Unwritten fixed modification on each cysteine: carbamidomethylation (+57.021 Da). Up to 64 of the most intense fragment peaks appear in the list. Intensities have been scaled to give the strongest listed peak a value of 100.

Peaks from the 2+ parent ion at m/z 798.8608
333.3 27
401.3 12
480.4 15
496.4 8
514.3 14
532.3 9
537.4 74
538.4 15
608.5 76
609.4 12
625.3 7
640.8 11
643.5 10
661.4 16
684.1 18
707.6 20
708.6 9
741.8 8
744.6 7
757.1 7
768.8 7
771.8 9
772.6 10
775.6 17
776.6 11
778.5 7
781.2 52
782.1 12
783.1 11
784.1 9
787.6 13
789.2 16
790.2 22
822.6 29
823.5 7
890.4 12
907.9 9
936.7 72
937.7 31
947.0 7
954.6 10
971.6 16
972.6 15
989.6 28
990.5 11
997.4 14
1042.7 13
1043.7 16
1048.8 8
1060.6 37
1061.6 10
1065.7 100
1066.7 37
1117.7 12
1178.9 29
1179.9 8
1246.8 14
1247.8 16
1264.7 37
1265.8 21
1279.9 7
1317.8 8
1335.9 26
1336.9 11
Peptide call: DDSTLENDVAGFASR [99%]
Elemental formula: C65H101N19O28; Mass error: +0.4 ppm; Bonds covered: 13 of 14; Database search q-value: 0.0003; Observed mass: 1595.707 Da; Residues whose order the peaks leave open: S14-R15
Identified fragments:
333.3 27 y3
401.3 12 b4-18
480.4 15 y4
496.4 8 unassigned
514.3 14 b5-18
532.3 9 b5
537.4 74 y5
538.4 15 y5 isotope
608.5 76 y6
609.4 12 y6 isotope
625.3 7 unassigned
640.8 11 y12(2+)
643.5 10 b6-18
661.4 16 b6
684.1 18 y13(2+)
707.6 20 y7
708.6 9 y7 isotope
741.8 8 y14(2+)
744.6 7 unassigned
757.1 7 unassigned
768.8 7 unassigned
771.8 9 unassigned
772.6 10 unassigned
775.6 17 b7
776.6 11 b7 isotope
778.5 7 unassigned
781.2 52 unassigned
782.1 12 unassigned
783.1 11 unassigned
784.1 9 unassigned
787.6 13 unassigned
789.2 16 unassigned
790.2 22 parent-18(2+)
822.6 29 y8
823.5 7 y8 isotope
890.4 12 unassigned
907.9 9 unassigned
936.7 72 y9
937.7 31 y9 isotope
947.0 7 unassigned
954.6 10 unassigned
971.6 16 b9-18
972.6 15 unassigned
989.6 28 b9
990.5 11 b9 isotope
997.4 14 unassigned
1042.7 13 b10-18
1043.7 16 b10-17
1048.8 8 y10-17
1060.6 37 b10
1061.6 10 b10 isotope
1065.7 100 y10
1066.7 37 y10 isotope
1117.7 12 b11
1178.9 29 y11
1179.9 8 y11 isotope
1246.8 14 unassigned
1247.8 16 unassigned
1264.7 37 b12
1265.8 21 b12 isotope
1279.9 7 y12
1317.8 8 b13-18
1335.9 26 b13
1336.9 11 b13 isotope

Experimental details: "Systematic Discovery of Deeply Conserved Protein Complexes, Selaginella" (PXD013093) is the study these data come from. The sample originates from Selaginella moellendorffii. Conditions of this sample: run type: fraction series; material: green tissue; extract: native protein extract, size exclusion chromatography; fraction: SEC fraction 30. The sample was digested using trypsin. The experiment used Orbitrap Fusion Lumos as its mass spectrometer. Fragment m/z values are accurate only to about 0.5.